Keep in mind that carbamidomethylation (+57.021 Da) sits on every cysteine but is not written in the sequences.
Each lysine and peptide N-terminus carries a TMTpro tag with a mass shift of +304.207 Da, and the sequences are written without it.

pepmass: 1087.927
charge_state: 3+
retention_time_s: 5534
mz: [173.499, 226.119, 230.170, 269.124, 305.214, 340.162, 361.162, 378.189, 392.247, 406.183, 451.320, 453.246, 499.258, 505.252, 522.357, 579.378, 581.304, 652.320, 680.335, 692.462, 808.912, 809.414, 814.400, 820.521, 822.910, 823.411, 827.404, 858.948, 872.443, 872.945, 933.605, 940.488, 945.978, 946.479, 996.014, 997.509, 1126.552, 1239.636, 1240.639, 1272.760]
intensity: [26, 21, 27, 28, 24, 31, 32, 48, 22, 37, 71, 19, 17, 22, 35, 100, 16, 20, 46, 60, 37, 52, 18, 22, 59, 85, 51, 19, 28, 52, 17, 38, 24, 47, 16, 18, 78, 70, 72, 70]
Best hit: SCGAFLGELPNGHVFVPQNLQLGAK, 99%
Modifications: only the fixed ones | Calculated monoisotopic mass: 3260.7625 Da | Bond coverage: 17 of 24 | Precursor neutral mass: 3260.759 Da
Annotated peaks:
451.320	y1 +K
522.357	y2 +A
579.378	y3 +G
692.462	y4 +L
820.521	y5 +Q
933.605	y6 +L
1272.760	y9 +PQN
392.247	b1 +S
680.335	b4 +CGA
827.404	b5 +F
940.488	b6 +L
997.509	b7 +G
1126.552	b8 +E
1239.636	b9 +L
822.910	b13++
872.443	b14++ +V
945.978	b15++ +F
814.400	b13-NH3++
581.304	a3
226.119	internal PQ
269.124	internal PNG
340.162	internal PQN
406.183	internal PNGH
453.246	internal PQNL
505.252	internal PNGHV
652.320	internal PNGHVF
305.214	whole tag
823.411	b13++ isotope
872.945	b14++ isotope
946.479	b15++ isotope
1240.639	b9 isotope

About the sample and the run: The origin of the sample is Rattus norvegicus. Conditions of this sample: material: whole brain. The protease here was trypsin. Measured on Orbitrap Fusion (HCD).